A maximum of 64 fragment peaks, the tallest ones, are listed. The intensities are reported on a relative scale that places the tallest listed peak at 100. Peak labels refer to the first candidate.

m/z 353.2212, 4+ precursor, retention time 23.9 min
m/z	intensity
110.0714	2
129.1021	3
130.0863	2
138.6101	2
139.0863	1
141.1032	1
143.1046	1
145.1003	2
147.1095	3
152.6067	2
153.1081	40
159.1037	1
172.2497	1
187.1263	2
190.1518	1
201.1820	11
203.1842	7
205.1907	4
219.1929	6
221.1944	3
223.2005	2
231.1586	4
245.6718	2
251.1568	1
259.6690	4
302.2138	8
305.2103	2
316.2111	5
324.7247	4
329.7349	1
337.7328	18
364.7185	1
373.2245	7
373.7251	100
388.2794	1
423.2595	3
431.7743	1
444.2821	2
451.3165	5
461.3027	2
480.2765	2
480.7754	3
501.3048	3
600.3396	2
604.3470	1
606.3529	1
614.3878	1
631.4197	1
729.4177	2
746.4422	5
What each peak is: y1 +K(itraq8) (451.3165), b1^2 +(itraq8)-R (231.1586), b2^2 +G (259.6690), b3 +L (631.4197), b3^2 (316.2111), b4 +D (746.4422), b4^2 (373.7251), b5^2 +V (423.2595), b6^2 +N (480.2765), b2-NH3 (501.3048), b2-NH3^2 (251.1568), b3-NH3 (614.3878), b4-NH3 (729.4177), b4-H2O^2 (364.7185), tag ion (305.2103), b6^2 iso1 (480.7754)
Plausible peptides:
1. (itraq8)-RGLDVNK(itraq8), 0.99
Modifications: an iTRAQ 8-plex tag on the N-terminus and an iTRAQ 8-plex tag on K7; Calculated mass: 1408.8612 Da; Error: -3.9 ppm; Share of listed intensity explained: 49%; Cleavages seen: 6 of 6; Observed mass: 1408.856 Da; Order taken from the database: none

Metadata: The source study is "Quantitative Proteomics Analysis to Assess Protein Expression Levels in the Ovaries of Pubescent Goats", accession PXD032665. Species: Capra hircus. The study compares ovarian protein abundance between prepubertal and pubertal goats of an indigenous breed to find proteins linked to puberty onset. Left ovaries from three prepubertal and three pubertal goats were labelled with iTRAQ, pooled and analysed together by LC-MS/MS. Sample details: strain: Anhui white goat; material: ovary; itraq mix: prepubertal and pubertal ovaries. Protease used: trypsin. Instrument for these spectra: Q Exactive HF.